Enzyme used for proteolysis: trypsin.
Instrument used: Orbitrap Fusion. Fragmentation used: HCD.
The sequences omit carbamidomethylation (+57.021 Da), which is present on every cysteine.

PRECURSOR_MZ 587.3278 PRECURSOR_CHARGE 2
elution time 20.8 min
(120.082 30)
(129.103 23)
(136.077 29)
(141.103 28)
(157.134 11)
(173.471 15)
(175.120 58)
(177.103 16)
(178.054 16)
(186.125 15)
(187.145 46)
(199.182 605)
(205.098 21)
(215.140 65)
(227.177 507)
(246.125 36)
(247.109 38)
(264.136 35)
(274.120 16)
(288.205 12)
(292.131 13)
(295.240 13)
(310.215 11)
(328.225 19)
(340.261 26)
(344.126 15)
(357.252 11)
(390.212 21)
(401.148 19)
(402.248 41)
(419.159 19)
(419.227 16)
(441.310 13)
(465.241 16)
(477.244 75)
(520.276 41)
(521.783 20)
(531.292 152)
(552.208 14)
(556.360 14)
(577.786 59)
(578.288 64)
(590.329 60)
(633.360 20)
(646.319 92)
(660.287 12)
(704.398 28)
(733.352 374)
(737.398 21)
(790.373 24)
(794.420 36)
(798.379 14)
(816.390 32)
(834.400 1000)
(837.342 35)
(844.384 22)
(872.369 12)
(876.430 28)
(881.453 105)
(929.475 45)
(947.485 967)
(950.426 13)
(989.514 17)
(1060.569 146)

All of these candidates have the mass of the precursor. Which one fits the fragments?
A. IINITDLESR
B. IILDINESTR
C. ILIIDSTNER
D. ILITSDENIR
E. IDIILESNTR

D - ILITSDENIR.

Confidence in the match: high, 99%
Peak assignments:
- 175.120: y1+
- 288.205: y2+
- 402.248: y3+
- 531.292: y4+
- 646.319: y5+
- 733.352: y6+
- 834.400: y7+
- 947.485: y8+
- 1060.569: y9+
- 227.177: b2+
- 340.261: b3+
- 441.310: b4+
- 816.390: y7-H2O+
- 929.475: y8-H2O+
- 465.241: y8-H2O++
- 521.783: y9-H2O++
- 199.182: a2+
- 187.145: internal IT-CO
- 215.140: internal IT
- 310.215: internal LIT-H2O
- 328.225: internal LIT
Another precursor seems to contribute: QYSGFLSGGTR/2 at m/z 586.79, with b2+ 292.131, y4+ 390.212, y5+ 477.244, y6+ 590.329, y7+ 737.398, y8+ 794.420, y9+ 881.453